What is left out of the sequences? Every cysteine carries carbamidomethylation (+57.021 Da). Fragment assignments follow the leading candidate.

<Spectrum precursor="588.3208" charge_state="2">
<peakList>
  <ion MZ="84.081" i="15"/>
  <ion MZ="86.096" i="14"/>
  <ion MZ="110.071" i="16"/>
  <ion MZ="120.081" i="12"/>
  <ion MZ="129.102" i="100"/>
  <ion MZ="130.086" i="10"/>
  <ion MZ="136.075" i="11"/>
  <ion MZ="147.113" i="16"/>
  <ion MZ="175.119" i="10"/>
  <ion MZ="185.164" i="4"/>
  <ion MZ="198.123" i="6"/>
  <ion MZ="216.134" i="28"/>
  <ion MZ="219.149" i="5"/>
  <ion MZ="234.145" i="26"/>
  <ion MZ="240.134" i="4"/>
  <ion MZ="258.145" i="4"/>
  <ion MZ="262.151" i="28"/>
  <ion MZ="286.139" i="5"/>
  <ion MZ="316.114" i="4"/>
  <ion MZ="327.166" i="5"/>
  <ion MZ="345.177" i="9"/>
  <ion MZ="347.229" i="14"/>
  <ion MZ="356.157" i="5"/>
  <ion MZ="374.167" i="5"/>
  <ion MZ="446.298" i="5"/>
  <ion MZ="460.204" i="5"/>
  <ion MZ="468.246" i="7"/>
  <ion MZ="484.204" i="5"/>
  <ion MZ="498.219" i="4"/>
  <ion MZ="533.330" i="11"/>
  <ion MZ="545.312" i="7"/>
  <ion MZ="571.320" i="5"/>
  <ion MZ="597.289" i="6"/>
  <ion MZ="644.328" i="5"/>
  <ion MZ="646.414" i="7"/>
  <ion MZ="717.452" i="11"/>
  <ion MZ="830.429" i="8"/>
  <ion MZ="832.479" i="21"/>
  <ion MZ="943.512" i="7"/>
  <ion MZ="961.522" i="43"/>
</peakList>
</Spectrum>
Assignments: no assignments
Best match: not identified

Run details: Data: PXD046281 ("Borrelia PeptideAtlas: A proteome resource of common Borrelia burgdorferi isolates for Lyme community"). Sample organism: Borreliella burgdorferi.